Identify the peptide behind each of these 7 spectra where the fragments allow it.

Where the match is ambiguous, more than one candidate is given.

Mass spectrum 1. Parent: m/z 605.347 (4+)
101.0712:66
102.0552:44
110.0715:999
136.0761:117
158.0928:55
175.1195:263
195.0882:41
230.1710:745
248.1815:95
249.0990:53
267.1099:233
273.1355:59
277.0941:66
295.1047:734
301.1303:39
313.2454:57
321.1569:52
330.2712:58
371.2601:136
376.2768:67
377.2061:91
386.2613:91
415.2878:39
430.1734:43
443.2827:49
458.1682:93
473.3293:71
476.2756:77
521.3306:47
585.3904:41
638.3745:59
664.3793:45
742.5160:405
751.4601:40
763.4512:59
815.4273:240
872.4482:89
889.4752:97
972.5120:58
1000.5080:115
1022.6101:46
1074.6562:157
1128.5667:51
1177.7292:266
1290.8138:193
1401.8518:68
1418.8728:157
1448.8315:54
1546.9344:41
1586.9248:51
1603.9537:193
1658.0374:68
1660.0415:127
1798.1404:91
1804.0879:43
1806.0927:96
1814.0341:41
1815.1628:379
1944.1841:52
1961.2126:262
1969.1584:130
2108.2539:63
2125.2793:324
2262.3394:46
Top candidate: [+229.1629]-GHYK[+100.0160]GQQIGK[+229.1629]VVQVYR - high, 85% or none of these - very low, 15%
Precursor neutral mass: 2417.359 Da
Residues the ladder does not order: G1-K4, G9-K10, V12-Y15
Peak assignments:
101.0712:66 (Imm-Q)
102.0552:44 (?)
110.0715:999 (Imm-H)
136.0761:117 (Imm-Y)
158.0928:55 (y1-NH3)
175.1195:263 (y1)
195.0882:41 (?)
230.1710:745 (tag ion)
248.1815:95 (?)
249.0990:53 (?)
267.1099:233 (?)
273.1355:59 (?)
277.0941:66 (?)
295.1047:734 (?)
301.1303:39 (?)
313.2454:57 (?)
321.1569:52 (y2-NH3)
330.2712:58 (?)
371.2601:136 (?)
376.2768:67 (?)
377.2061:91 (?)
386.2613:91 (?)
415.2878:39 (?)
430.1734:43 (?)
443.2827:49 (?)
458.1682:93 (?)
473.3293:71 (?)
476.2756:77 (?)
521.3306:47 (?)
585.3904:41 (?)
638.3745:59 (?)
664.3793:45 (y5)
742.5160:405 (?)
751.4601:40 (?)
763.4512:59 (y6)
815.4273:240 (b4)
872.4482:89 (b5)
889.4752:97 (?)
972.5120:58 (a6)
1000.5080:115 (b6)
1022.6101:46 (?)
1074.6562:157 (?)
1128.5667:51 (b7)
1177.7292:266 (y8)
1290.8138:193 (y9)
1401.8518:68 (y10-NH3)
1418.8728:157 (y10)
1448.8315:54 (?)
1546.9344:41 (y11)
1586.9248:51 (y12-NH3)
1603.9537:193 (y12)
1658.0374:68 (?)
1660.0415:127 (?)
1798.1404:91 (?)
1804.0879:43 (?)
1806.0927:96 (?)
1814.0341:41 (?)
1815.1628:379 (?)
1944.1841:52 (?)
1961.2126:262 (?)
1969.1584:130 (?)
2108.2539:63 (?)
2125.2793:324 (?)
2262.3394:46 (?)

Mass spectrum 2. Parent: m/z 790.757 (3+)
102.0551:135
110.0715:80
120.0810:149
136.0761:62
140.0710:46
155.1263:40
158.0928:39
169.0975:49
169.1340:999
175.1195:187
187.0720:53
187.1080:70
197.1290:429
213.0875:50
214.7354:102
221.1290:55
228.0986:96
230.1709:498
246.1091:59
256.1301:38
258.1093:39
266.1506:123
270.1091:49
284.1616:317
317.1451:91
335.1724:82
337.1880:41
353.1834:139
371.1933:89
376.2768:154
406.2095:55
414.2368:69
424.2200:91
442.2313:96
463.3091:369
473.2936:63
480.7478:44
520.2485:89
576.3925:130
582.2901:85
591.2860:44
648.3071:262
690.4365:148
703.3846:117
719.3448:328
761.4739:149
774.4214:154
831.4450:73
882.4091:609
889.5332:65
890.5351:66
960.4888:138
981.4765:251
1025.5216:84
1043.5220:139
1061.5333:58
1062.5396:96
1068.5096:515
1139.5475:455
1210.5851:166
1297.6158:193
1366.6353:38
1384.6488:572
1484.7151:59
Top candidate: K[+229.1629]DTEAGETFSSVQANLSK[+229.1629] - high, 95%
Precursor neutral mass: 2369.249 Da
Residues the ladder does not order: K1-D2, T3-E4, F9-V12
Peak assignments:
102.0551:135 (Imm-E)
110.0715:80 (?)
120.0810:149 (Imm-F)
136.0761:62 (?)
140.0710:46 (?)
155.1263:40 (?)
158.0928:39 (?)
169.0975:49 (?)
169.1340:999 (?)
175.1195:187 (?)
187.0720:53 (?)
187.1080:70 (?)
197.1290:429 (?)
213.0875:50 (?)
214.7354:102 (?)
221.1290:55 (?)
228.0986:96 (?)
230.1709:498 (tag ion)
246.1091:59 (?)
256.1301:38 (?)
258.1093:39 (EAG internal)
266.1506:123 (?)
270.1091:49 (?)
284.1616:317 (?)
317.1451:91 (?)
335.1724:82 (?)
337.1880:41 (?)
353.1834:139 (?)
371.1933:89 (?)
376.2768:154 (y1)
406.2095:55 (?)
414.2368:69 (?)
424.2200:91 (?)
442.2313:96 (?)
463.3091:369 (y2)
473.2936:63 (b2)
480.7478:44 (b7(2+))
520.2485:89 (?)
576.3925:130 (y3)
582.2901:85 (?)
591.2860:44 (?)
648.3071:262 (?)
690.4365:148 (y4)
703.3846:117 (b4)
719.3448:328 (?)
761.4739:149 (y5)
774.4214:154 (b5)
831.4450:73 (b6)
882.4091:609 (?)
889.5332:65 (y6)
890.5351:66 (y6 isotope)
960.4888:138 (b7)
981.4765:251 (?)
1025.5216:84 (?)
1043.5220:139 (b8-H2O)
1061.5333:58 (b8)
1062.5396:96 (?)
1068.5096:515 (?)
1139.5475:455 (?)
1210.5851:166 (?)
1297.6158:193 (?)
1366.6353:38 (?)
1384.6488:572 (?)
1484.7151:59 (?)

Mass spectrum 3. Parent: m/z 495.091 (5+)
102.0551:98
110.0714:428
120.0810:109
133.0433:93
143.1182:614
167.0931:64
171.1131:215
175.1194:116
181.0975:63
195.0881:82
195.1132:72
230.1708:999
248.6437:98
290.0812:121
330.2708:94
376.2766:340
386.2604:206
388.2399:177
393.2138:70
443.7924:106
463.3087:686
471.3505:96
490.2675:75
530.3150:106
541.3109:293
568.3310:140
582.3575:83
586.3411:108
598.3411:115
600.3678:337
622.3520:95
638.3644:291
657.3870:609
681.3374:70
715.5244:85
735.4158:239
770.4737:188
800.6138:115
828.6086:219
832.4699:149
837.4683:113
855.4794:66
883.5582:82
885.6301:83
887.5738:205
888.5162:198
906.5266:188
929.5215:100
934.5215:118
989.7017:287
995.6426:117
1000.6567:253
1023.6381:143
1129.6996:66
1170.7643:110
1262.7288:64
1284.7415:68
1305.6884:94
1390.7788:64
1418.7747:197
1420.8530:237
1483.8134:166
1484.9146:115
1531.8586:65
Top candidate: GILK[+229.1629]K[+229.1629]GDEC[+57.0215]ELLGHSK[+229.1629] - very high, 99%
Precursor neutral mass: 2470.419 Da
Residues the ladder does not order: G1-I2, L3-D7, E8-E10
Peak assignments:
102.0551:98 (Imm-E)
110.0714:428 (Imm-H)
120.0810:109 (?)
133.0433:93 (Imm-C(cam))
143.1182:614 (a2)
167.0931:64 (?)
171.1131:215 (b2)
175.1194:116 (?)
181.0975:63 (?)
195.0881:82 (?)
195.1132:72 (?)
230.1708:999 (tag ion)
248.6437:98 (?)
290.0812:121 (?)
330.2708:94 (?)
376.2766:340 (y1)
386.2604:206 (?)
388.2399:177 (?)
393.2138:70 (?)
443.7924:106 (?)
463.3087:686 (y2)
471.3505:96 (?)
490.2675:75 (?)
530.3150:106 (K[+229.1629]GD internal)
541.3109:293 (?)
568.3310:140 (?)
582.3575:83 (y3-H2O)
586.3411:108 (?)
598.3411:115 (?)
600.3678:337 (y3)
622.3520:95 (?)
638.3644:291 (?)
657.3870:609 (y4)
681.3374:70 (?)
715.5244:85 (?)
735.4158:239 (?)
770.4737:188 (y5)
800.6138:115 (?)
828.6086:219 (LK[+229.1629]K[+229.1629] internal)
832.4699:149 (?)
837.4683:113 (?)
855.4794:66 (?)
883.5582:82 (y6)
885.6301:83 (LK[+229.1629]K[+229.1629]G internal)
887.5738:205 (K[+229.1629]K[+229.1629]GD internal)
888.5162:198 (?)
906.5266:188 (?)
929.5215:100 (?)
934.5215:118 (?)
989.7017:287 (?)
995.6426:117 (?)
1000.6567:253 (?)
1023.6381:143 (?)
1129.6996:66 (?)
1170.7643:110 (b7)
1262.7288:64 (?)
1284.7415:68 (?)
1305.6884:94 (?)
1390.7788:64 (?)
1418.7747:197 (?)
1420.8530:237 (?)
1483.8134:166 (?)
1484.9146:115 (?)
1531.8586:65 (?)

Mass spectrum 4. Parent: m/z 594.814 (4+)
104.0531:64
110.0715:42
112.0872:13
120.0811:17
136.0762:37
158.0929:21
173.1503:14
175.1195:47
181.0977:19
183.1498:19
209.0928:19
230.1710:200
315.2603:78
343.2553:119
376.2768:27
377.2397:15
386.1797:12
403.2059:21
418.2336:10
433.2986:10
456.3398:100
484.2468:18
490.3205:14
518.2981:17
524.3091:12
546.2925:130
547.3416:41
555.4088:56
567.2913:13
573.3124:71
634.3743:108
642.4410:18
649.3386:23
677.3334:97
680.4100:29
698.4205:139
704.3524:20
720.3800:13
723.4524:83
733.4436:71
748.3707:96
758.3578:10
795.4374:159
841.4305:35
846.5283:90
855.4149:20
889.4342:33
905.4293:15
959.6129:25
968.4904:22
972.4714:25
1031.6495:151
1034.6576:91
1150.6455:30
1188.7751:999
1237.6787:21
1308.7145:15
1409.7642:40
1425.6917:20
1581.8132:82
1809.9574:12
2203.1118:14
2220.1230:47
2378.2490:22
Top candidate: [+229.1629]-FFRN[+0.9840]GDTASPK[+229.1629]EYTAGR - high, 90%
Precursor neutral mass: 2375.227 Da
Residues the ladder does not order: G5-D6, P10-E12, Y13-G16
Peak assignments:
104.0531:64 (?)
110.0715:42 (?)
112.0872:13 (Imm-R-NH3)
120.0811:17 (Imm-F)
136.0762:37 (Imm-Y)
158.0929:21 (y1-NH3)
173.1503:14 (?)
175.1195:47 (y1)
181.0977:19 (?)
183.1498:19 (?)
209.0928:19 (?)
230.1710:200 (tag ion)
315.2603:78 (?)
343.2553:119 (?)
376.2768:27 (?)
377.2397:15 (b1)
386.1797:12 (?)
403.2059:21 (?)
418.2336:10 (?)
433.2986:10 (?)
456.3398:100 (?)
484.2468:18 (b6(2+))
490.3205:14 (?)
518.2981:17 (y7-H2O(2+))
524.3091:12 (b2)
546.2925:130 (?)
547.3416:41 (?)
555.4088:56 (?)
567.2913:13 (y5)
573.3124:71 (?)
634.3743:108 (?)
642.4410:18 (?)
649.3386:23 (?)
677.3334:97 (?)
680.4100:29 (b3)
698.4205:139 (?)
704.3524:20 (?)
720.3800:13 (?)
723.4524:83 (?)
733.4436:71 (?)
748.3707:96 (?)
758.3578:10 (?)
795.4374:159 (b4)
841.4305:35 (?)
846.5283:90 (?)
855.4149:20 (?)
889.4342:33 (?)
905.4293:15 (?)
959.6129:25 (?)
968.4904:22 (?)
972.4714:25 (?)
1031.6495:151 (?)
1034.6576:91 (?)
1150.6455:30 (y8)
1188.7751:999 (?)
1237.6787:21 (y9)
1308.7145:15 (y10)
1409.7642:40 (y11)
1425.6917:20 (?)
1581.8132:82 (y13)
1809.9574:12 (b12)
2203.1118:14 (?)
2220.1230:47 (?)
2378.2490:22 (?)

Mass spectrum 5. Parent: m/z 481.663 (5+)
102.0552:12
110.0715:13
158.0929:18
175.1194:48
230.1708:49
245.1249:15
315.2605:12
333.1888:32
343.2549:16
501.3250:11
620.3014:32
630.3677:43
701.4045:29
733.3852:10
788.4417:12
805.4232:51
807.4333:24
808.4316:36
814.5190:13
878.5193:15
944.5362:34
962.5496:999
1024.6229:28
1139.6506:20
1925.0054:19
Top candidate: [+229.1629]-M[+15.9949]GSK[+229.1629]EEEN[+0.9840]GQGHLK[+229.1629]R - moderate, 65% or none of these - very low, 35%
Precursor neutral mass: 2403.279 Da
Peak assignments:
102.0552:12 (Imm-E)
110.0715:13 (Imm-H)
158.0929:18 (y1-NH3)
175.1194:48 (y1)
230.1708:49 (tag ion)
245.1249:15 (?)
315.2605:12 (?)
333.1888:32 (?)
343.2549:16 (?)
501.3250:11 (?)
620.3014:32 (?)
630.3677:43 (?)
701.4045:29 (?)
733.3852:10 (?)
788.4417:12 (?)
805.4232:51 (?)
807.4333:24 (?)
808.4316:36 (?)
814.5190:13 (b4-CH4SO)
878.5193:15 (b4)
944.5362:34 (?)
962.5496:999 (?)
1024.6229:28 (y7)
1139.6506:20 (y8)
1925.0054:19 (?)

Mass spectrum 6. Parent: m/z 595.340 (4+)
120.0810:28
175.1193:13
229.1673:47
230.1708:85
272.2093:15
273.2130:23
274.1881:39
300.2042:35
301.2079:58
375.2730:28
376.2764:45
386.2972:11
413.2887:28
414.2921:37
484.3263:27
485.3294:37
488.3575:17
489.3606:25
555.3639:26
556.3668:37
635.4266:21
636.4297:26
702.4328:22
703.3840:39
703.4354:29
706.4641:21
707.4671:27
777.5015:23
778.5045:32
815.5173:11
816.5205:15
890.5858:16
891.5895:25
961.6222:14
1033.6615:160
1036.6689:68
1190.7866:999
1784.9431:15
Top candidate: [+229.1629]-TGISDVFAK[+229.1629]N[+0.9840]DLAVVDVR - low, 40% or [+229.1629]-ALAAAPAAPSQDERVQQLRR via the M+1 peak - very low, 20% or none of these - low, 40%
Precursor neutral mass: 2377.331 Da
Peak assignments (first sequence):
120.0810:28 (Imm-F)
175.1193:13 (y1)
229.1673:47 (?)
230.1708:85 (tag ion)
272.2093:15 (?)
273.2130:23 (?)
274.1881:39 (y2)
300.2042:35 (?)
301.2079:58 (?)
375.2730:28 (?)
376.2764:45 (?)
386.2972:11 (?)
413.2887:28 (?)
414.2921:37 (?)
484.3263:27 (?)
485.3294:37 (?)
488.3575:17 (?)
489.3606:25 (?)
555.3639:26 (?)
556.3668:37 (?)
635.4266:21 (?)
636.4297:26 (?)
702.4328:22 (?)
703.3840:39 (b5)
703.4354:29 (?)
706.4641:21 (?)
707.4671:27 (?)
777.5015:23 (?)
778.5045:32 (?)
815.5173:11 (?)
816.5205:15 (?)
890.5858:16 (?)
891.5895:25 (?)
961.6222:14 (?)
1033.6615:160 (?)
1036.6689:68 (?)
1190.7866:999 (?)
1784.9431:15 (?)

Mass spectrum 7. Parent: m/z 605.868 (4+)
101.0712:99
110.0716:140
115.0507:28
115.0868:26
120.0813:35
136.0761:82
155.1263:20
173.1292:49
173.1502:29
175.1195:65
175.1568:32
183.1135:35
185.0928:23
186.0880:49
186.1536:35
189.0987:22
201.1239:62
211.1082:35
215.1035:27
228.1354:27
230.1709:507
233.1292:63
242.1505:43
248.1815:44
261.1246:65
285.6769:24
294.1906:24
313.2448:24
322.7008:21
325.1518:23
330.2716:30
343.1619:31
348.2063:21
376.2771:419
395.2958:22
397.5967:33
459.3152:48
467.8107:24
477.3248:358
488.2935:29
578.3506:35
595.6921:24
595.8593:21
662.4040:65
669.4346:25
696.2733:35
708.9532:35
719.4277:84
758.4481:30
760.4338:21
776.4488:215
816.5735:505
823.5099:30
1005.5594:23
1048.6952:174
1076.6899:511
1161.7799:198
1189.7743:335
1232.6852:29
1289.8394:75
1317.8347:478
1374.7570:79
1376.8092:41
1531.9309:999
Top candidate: K[+229.1629]TK[+229.1629]PYIQVDIGGGQTK[+229.1629] - very high, 98%
Precursor neutral mass: 2419.443 Da
Residues the ladder does not order: K1-T2, P4-Y5, G13-Q14
Peak assignments:
101.0712:99 (Imm-Q)
110.0716:140 (?)
115.0507:28 (GG internal)
115.0868:26 (?)
120.0813:35 (?)
136.0761:82 (Imm-Y)
155.1263:20 (?)
173.1292:49 (?)
173.1502:29 (?)
175.1195:65 (?)
175.1568:32 (?)
183.1135:35 (?)
185.0928:23 (?)
186.0880:49 (GQ internal)
186.1536:35 (?)
189.0987:22 (?)
201.1239:62 (?)
211.1082:35 (?)
215.1035:27 (VD internal)
228.1354:27 (QV internal)
230.1709:507 (tag ion)
233.1292:63 (PY-CO internal)
242.1505:43 (IQ internal)
248.1815:44 (?)
261.1246:65 (PY internal)
285.6769:24 (?)
294.1906:24 (y3-H2O(2+))
313.2448:24 (?)
322.7008:21 (y4-H2O(2+))
325.1518:23 (?)
330.2716:30 (a1)
343.1619:31 (QVD internal)
348.2063:21 (?)
376.2771:419 (y1)
395.2958:22 (?)
397.5967:33 (?)
459.3152:48 (b2)
467.8107:24 (?)
477.3248:358 (y2)
488.2935:29 (?)
578.3506:35 (?)
595.6921:24 (?)
595.8593:21 (?)
662.4040:65 (y4)
669.4346:25 (?)
696.2733:35 (?)
708.9532:35 (b8(2+))
719.4277:84 (y5)
758.4481:30 (?)
760.4338:21 (?)
776.4488:215 (y6)
816.5735:505 (b3)
823.5099:30 (?)
1005.5594:23 (?)
1048.6952:174 (a5)
1076.6899:511 (b5)
1161.7799:198 (a6)
1189.7743:335 (b6)
1232.6852:29 (?)
1289.8394:75 (a7)
1317.8347:478 (b7)
1374.7570:79 (?)
1376.8092:41 (?)
1531.9309:999 (b9)

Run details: The sample was taken from Homo sapiens. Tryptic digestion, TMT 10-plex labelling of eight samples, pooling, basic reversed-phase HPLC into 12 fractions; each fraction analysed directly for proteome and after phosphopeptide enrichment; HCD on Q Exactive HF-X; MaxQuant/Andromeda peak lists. Proteins were subjected to digestion with trypsin. MS/MS acquired on Q Exactive HF-X. Charge deconvolution was applied to those fragments whose charge was readable.